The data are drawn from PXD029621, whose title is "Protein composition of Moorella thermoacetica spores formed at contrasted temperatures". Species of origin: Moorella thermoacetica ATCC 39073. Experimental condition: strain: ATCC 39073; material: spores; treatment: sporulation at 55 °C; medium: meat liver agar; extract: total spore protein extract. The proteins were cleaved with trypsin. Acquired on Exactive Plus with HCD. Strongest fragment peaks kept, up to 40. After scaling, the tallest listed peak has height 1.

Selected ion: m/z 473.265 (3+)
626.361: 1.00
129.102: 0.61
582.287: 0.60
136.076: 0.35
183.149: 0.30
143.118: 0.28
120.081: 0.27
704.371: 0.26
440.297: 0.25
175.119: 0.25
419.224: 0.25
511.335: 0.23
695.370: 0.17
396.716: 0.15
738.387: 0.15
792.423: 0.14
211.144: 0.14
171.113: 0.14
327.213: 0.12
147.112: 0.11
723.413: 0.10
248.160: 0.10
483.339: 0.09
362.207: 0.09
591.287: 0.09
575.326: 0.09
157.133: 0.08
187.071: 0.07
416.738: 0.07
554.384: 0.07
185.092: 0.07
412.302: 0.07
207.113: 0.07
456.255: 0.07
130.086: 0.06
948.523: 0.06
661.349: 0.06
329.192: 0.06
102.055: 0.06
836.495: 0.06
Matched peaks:
| m/z | ion |
|---|---|
| 626.361 | b6 |
| 129.102 | y1-H2O |
| 582.287 | y5 |
| 136.076 | imm(Y) |
| 183.149 | internal-PL-CO |
| 143.118 | internal-AV-CO |
| 440.297 | b4 |
| 419.224 | y4 |
| 511.335 | b5 |
| 695.370 | y6 |
| 396.716 | y7^2 |
| 792.423 | y7 |
| 211.144 | internal-PL |
| 171.113 | internal-AV |
| 327.213 | b3 |
| 147.112 | y1 |
| 723.413 | b7 |
| 248.160 | y2 |
| 483.339 | a5 |
| 187.071 | internal-AD |
| 412.302 | a4 |
| 130.086 | y1-NH3 |
| 836.495 | b8 |
Candidates, best first:
#1 RAVLADPLYGNTK, almost certain
Modified residues: none
Monoisotopic mass: 1416.7725 Da
Observed mass: 1416.773 Da